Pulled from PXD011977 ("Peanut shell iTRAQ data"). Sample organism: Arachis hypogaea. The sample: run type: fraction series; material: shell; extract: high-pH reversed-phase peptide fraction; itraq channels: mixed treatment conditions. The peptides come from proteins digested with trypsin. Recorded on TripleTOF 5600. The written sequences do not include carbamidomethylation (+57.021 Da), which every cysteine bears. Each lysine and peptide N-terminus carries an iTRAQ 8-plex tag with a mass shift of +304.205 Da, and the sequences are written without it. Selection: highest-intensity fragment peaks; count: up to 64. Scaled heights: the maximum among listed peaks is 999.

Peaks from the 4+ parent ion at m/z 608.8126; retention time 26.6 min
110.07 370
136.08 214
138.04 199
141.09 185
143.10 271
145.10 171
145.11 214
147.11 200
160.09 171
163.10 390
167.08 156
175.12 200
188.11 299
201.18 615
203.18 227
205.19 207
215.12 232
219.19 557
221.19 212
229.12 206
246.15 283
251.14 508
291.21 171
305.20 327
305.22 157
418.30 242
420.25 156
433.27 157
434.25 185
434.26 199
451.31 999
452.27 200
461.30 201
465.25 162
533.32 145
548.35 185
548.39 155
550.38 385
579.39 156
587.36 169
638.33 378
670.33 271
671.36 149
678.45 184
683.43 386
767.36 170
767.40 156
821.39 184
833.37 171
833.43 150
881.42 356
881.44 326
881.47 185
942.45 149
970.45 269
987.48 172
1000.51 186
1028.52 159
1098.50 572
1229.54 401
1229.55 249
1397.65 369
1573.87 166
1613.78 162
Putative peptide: SYDYHQMPAPFIQVK - almost certain
Modifications: only the fixed ones
Calculated monoisotopic mass: 2431.2820 Da
Precursor error: -24.9 ppm
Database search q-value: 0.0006
Protein's organism: Arachis hypogaea
Precursor neutral mass: 2431.221 Da
Residues the ladder does not order: S1-D3, Y4-H5, P8-Q13
Peak assignments: 110.07 imm H | 136.08 imm Y | 451.31 y1 | 550.38 y2 | 670.33 b3 | 942.45 a5 | 970.45 b5 | 1098.50 b6 | 1229.55 b7